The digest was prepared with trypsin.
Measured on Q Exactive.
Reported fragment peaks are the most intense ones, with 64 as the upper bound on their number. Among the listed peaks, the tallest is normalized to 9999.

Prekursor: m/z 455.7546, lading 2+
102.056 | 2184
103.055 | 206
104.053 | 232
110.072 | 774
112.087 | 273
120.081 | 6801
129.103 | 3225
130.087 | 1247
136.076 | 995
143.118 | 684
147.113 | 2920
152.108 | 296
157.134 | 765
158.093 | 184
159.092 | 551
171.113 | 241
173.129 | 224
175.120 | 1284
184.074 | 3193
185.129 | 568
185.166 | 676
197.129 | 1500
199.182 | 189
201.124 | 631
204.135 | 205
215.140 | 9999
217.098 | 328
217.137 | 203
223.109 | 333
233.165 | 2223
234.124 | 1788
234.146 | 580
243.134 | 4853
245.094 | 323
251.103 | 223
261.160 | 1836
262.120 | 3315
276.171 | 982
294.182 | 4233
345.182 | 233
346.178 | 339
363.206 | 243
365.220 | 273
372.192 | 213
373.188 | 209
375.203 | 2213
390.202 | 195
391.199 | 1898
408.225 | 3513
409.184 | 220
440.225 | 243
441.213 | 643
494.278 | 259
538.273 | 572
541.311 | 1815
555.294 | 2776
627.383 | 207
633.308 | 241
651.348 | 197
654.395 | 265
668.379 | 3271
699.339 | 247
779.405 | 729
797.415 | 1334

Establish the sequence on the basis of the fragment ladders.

Since the precursor at m/z 455.7546 has charge 2+, its neutral mass is 909.495 Da.

y series (read from the C-terminus; start 19.018, water plus a proton):
y1 147.113: +128.095 = K
y2 294.182: +147.069 = F
y3 408.225: +114.043 = N
y4 555.294: +147.069 = F
y5 668.379: +113.085 = L/I
y6 797.415: +129.036 = E
From the last y ion to the intact peptide (MH+): 113.09 = L/I

Record: peptide LELFNFK, matched; mass 909.496 Da, calculated. Note that the steps do not separate L from I.

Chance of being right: 0.99
Annotated peaks:
| m/z | ion |
|---|---|
| 147.113 | y1 |
| 294.182 | y2 |
| 408.225 | y3 |
| 555.294 | y4 |
| 668.379 | y5 |
| 797.415 | y6 |
| 243.134 | b2 |
| 129.103 | y1-H2O |
| 130.087 | y1-NH3 |
| 276.171 | y2-H2O |
| 391.199 | y3-NH3 |
| 651.348 | y5-NH3 |
| 779.405 | y6-H2O |
| 215.140 | a2 |
| 233.165 | int LF-CO |
| 234.124 | int FN-CO |
| 261.160 | int LF |
| 262.120 | int FN |
| 372.192 | int ELF-H2O |
| 375.203 | int LFN |
| 390.202 | int ELF |
| 102.056 | imm E |
| 120.081 | imm F |